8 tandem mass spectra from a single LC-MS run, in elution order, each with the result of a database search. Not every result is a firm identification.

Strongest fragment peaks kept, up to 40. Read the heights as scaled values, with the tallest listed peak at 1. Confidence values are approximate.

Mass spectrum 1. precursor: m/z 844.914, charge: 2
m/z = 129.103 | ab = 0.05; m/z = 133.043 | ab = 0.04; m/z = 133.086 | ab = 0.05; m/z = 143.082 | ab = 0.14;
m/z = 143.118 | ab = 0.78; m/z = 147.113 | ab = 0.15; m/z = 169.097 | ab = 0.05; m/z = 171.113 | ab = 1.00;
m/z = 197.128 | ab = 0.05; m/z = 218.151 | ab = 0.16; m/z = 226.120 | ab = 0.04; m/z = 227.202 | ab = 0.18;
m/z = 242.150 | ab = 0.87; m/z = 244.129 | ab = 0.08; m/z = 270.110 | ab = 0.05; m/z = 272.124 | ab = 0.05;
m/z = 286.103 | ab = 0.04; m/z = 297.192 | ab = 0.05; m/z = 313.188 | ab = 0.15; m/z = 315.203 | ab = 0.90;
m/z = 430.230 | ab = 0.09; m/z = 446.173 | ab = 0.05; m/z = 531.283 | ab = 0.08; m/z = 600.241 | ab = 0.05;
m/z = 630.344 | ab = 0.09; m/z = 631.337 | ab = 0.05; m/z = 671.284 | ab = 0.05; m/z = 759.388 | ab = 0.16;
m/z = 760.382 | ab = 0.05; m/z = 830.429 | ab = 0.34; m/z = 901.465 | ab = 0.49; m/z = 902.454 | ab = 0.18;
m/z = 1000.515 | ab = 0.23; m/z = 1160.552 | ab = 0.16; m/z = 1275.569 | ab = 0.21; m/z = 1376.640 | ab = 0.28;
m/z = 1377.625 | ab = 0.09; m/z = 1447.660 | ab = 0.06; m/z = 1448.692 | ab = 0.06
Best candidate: AVAATDC(+57.02)VAAEVTDPAK (99%)
PTMs: carbamidomethylation on C7 | Molecular formula: C70H117N19O27S | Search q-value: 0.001
Ions assigned: y1 +K = 147.113; y2 +A = 218.151; y3 +P = 315.203; y4 +D = 430.230; y5 +T = 531.283; y6 +V = 630.344; y7 +E = 759.388; y8 +A = 830.429; y9 +A = 901.465; y11 +C(+57.02)V = 1160.552; y13 +TD = 1376.640; y14 +A = 1447.660; b2 +AV = 171.113; b3 +A = 242.150; b4 +A = 313.188; y1-18 = 129.103; y3-18 = 297.192; b7-18 = 671.284; a2 = 143.118; internal AA = 143.082; internal PA = 169.097; internal AAT-18 = 226.120; internal AAT = 244.129; internal AAE = 272.124; internal DC(+57.02)VA = 446.173; imm C(cam) = 133.043

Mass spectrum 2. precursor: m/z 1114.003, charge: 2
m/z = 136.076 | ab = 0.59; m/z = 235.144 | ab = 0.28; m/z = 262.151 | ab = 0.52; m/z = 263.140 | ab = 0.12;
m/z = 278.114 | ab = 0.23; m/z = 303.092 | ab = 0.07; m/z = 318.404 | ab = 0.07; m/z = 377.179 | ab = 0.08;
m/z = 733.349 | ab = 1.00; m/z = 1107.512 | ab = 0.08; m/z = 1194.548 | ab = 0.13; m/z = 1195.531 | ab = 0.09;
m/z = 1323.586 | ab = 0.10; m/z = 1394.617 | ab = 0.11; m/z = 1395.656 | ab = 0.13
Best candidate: YVYNYEAESSSSIPGTTDSR selected as M+1 (90%)
PTMs: none | Molecular formula: C95H140N24O38 | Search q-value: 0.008
Ions assigned: y2 +SR = 262.151; y3 +D = 377.179; y7 = 733.349; y11 = 1107.512; y12 +S = 1194.548; y13 +E = 1323.586; y14 +A = 1394.617; b2 +YV = 263.140; a2 = 235.144; internal YN = 278.114; imm Y = 136.076

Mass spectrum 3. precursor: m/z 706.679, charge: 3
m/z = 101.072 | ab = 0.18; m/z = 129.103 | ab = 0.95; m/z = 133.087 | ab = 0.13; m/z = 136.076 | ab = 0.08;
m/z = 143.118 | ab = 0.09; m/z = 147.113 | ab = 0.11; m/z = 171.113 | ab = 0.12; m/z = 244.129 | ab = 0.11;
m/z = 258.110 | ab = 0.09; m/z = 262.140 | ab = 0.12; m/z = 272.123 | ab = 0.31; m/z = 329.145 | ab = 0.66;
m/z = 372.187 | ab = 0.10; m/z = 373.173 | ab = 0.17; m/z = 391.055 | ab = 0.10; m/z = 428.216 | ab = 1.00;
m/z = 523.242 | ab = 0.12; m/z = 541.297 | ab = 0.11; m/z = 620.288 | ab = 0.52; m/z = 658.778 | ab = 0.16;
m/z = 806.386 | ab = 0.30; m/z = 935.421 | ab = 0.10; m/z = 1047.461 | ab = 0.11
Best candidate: (+57.02)-VDGVIQDTGIQESVTEQDK (70%)
Ions assigned: y1 +K = 147.113; y2 +D = 262.140; y5 +TEQ = 620.288; y7 +SV = 806.386; y8 +E = 935.421; b2 +(+57.02)-VD = 272.123; b3 +G = 329.145; b4 +V = 428.216; b5 +I = 541.297; y3-18 = 372.187; y3-17 = 373.173; y9-18^2+ = 523.242; a1 = 129.103; a2 = 244.129; internal GI-28 = 143.118; internal GI = 171.113; internal QE = 258.110; imm Q = 101.072

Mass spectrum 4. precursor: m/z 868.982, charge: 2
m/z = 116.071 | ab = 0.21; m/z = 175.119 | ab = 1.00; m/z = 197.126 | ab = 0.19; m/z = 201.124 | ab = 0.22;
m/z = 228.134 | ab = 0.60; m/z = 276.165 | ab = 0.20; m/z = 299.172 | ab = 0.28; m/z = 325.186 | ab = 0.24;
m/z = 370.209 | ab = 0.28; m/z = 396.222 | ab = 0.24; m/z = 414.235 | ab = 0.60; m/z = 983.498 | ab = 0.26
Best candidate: VQAAVATIPTSKPVEEP (75%)
Ions assigned: y1 +P = 116.071; y9 = 983.498; b2 +VQ = 228.134; b3 +A = 299.172; b4 +A = 370.209; internal PTSK = 414.235

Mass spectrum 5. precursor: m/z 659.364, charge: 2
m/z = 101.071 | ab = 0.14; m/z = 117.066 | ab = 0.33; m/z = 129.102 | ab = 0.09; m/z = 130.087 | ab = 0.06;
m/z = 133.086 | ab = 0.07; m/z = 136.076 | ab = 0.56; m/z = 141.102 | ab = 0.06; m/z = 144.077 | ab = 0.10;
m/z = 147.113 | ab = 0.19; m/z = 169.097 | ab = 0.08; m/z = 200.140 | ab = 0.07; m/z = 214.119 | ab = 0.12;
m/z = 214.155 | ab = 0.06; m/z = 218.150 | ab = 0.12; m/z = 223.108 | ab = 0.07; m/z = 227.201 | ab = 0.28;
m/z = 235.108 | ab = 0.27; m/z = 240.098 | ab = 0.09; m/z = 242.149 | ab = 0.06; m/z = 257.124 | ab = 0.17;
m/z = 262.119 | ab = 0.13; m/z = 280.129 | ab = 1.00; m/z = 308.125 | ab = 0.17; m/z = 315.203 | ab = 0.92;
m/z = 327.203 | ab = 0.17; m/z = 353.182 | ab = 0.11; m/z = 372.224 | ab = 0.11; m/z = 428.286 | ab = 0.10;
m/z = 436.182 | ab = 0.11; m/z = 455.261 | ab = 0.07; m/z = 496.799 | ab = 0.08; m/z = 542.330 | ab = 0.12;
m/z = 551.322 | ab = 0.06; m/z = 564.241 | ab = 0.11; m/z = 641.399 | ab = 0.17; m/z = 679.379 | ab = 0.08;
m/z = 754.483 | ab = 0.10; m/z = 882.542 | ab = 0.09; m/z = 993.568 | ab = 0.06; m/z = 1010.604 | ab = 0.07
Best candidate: (+57.02)-SYQQIVNIPAK (70%)
Ions assigned: y1 +K = 147.113; y2 +A = 218.150; y3 +P = 315.203; y4 +I = 428.286; y5 +N = 542.330; y6 +V = 641.399; y7 +I = 754.483; y8 +Q = 882.542; y9 +Q = 1010.604; b2 +(+57.02)-SY = 308.125; b3 +Q = 436.182; b4 +Q = 564.241; y1-18 = 129.102; y1-17 = 130.087; y2-18 = 200.140; y9-17 = 993.568; a1 = 117.066; a2 = 280.129; internal PA-28 = 141.102; internal PA = 169.097; internal VN = 214.119; internal QI-28 = 214.155; internal QI = 242.149; internal QQ = 257.124; internal IVN = 327.203; internal QIVN = 455.261; imm Q = 101.071; imm Y = 136.076

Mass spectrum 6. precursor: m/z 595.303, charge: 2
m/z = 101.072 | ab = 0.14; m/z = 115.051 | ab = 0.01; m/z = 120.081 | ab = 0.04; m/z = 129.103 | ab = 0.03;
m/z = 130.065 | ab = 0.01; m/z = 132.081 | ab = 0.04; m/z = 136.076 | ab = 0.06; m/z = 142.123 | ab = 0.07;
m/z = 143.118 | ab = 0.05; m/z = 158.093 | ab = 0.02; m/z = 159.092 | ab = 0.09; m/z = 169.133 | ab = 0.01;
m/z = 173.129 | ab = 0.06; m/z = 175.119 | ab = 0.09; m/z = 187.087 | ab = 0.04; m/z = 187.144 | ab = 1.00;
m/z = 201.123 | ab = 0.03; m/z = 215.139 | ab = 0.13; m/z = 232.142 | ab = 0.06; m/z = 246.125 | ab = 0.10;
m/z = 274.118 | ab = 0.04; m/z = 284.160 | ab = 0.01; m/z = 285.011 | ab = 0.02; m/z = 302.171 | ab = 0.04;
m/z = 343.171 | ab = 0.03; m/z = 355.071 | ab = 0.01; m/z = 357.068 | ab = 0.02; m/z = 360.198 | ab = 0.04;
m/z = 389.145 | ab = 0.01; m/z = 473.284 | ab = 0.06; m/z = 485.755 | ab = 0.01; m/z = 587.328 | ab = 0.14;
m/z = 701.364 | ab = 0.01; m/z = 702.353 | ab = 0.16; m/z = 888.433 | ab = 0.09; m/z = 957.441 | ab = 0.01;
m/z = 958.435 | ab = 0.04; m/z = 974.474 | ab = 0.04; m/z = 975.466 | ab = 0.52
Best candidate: TISWN(+0.98)NLQGR (98%)
PTMs: deamidation on N5 | Molecular formula: C51H80N16O17 | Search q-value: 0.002
Ions assigned: y1 +R = 175.119; y2 +G = 232.142; y3 +Q = 360.198; y4 +L = 473.284; y5 +N = 587.328; y6 +N(+0.98) = 702.353; y7 +W = 888.433; y8 +S = 975.466; b2 +TI = 215.139; b3 +S = 302.171; y1-17 = 158.093; y3-17 = 343.171; y8-17 = 958.435; b3-18 = 284.160; a2 = 187.144; internal IS-28 = 173.129; internal IS = 201.123; internal SW-28 = 246.125; internal SW = 274.118; internal SWN(+0.98) = 389.145; imm Q = 101.072; imm W = 159.092

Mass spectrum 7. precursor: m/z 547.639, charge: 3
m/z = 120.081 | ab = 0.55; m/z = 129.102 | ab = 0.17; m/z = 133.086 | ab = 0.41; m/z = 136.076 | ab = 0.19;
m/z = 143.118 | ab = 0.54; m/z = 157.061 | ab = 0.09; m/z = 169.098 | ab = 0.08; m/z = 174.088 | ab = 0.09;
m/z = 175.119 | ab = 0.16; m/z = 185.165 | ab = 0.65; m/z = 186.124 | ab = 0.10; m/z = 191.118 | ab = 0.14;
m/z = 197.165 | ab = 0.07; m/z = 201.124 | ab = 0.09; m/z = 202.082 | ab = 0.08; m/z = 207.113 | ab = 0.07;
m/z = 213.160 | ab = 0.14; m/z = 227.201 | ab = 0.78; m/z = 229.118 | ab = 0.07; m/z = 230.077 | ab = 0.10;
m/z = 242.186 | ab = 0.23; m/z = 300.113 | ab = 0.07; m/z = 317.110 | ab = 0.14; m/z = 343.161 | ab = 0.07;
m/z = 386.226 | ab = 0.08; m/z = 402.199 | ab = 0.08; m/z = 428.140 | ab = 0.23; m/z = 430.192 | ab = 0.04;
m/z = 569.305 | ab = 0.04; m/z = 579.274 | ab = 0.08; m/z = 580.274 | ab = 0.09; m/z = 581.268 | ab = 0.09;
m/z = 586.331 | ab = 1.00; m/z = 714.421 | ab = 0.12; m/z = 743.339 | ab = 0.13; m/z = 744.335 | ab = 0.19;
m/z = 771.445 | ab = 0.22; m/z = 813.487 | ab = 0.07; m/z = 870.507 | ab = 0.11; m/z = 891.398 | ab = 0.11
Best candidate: LVESGGDLVK(+57.02)PGGSLR (35%)
Ions assigned: y1 +R = 175.119; y6 = 586.331; y7 +K(+57.02) = 771.445; y7^2+ = 386.226; y8 +V = 870.507; b2 +LV = 213.160; y6-17 = 569.305; a2 = 185.165; internal SGG = 202.082; internal GGD = 230.077; internal SGGD = 317.110; internal GGDL = 343.161

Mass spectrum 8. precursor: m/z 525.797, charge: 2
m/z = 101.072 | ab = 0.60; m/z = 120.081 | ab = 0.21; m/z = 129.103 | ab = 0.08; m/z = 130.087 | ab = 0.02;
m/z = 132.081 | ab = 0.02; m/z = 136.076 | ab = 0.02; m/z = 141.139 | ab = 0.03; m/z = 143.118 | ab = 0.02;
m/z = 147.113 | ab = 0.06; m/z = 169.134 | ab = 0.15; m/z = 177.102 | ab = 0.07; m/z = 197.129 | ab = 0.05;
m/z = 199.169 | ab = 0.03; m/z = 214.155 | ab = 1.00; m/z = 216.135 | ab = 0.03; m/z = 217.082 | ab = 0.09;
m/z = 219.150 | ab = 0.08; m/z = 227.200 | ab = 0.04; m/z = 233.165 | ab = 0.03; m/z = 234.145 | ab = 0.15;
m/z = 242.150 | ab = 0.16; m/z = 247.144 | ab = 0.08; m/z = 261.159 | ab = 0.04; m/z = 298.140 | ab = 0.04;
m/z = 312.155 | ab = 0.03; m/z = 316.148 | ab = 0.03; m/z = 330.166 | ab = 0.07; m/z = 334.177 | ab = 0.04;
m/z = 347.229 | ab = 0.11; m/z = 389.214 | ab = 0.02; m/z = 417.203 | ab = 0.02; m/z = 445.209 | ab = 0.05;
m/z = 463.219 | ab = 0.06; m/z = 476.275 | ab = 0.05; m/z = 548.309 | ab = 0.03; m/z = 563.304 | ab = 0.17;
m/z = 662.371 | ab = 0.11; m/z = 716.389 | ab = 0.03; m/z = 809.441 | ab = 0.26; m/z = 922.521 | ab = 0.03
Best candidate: (+57.02)-ALFVSELSK (85%)
PTMs: carbamidomethylation on the N-terminus | Molecular formula: C48H79N11O15 | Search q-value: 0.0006
Ions assigned: y1 +K = 147.113; y2 +S = 234.145; y3 +L = 347.229; y4 +E = 476.275; y5 +S = 563.304; y6 +V = 662.371; y7 +F = 809.441; y8 +L = 922.521; b2 +(+57.02)-AL = 242.150; b3 +F = 389.214; y1-18 = 129.103; y1-17 = 130.087; y2-18 = 216.135; a1 = 101.072; a2 = 214.155; internal SE = 217.082; internal FV-28 = 219.150; internal LF-28 = 233.165; internal FV = 247.144; internal LF = 261.159; internal VSE-18 = 298.140; internal SEL-18 = 312.155; internal VSE = 316.148; internal SEL = 330.166; internal FVS = 334.177; internal FVSE = 463.219; imm F = 120.081

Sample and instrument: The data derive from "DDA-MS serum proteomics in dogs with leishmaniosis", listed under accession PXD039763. The origin of the sample is Canis lupus familiaris. Pooled serum digested with trypsin, optionally ProteoMiner-enriched or SCX-fractionated (100, 200, 400 mM NH4HCO3); iRT peptides added; nanoLC 120 min gradient, Q Exactive Plus DDA Top10. The sample: material: serum; extract: SCX elution 100 mM NH4HCO3. Peptides were generated by digestion with trypsin.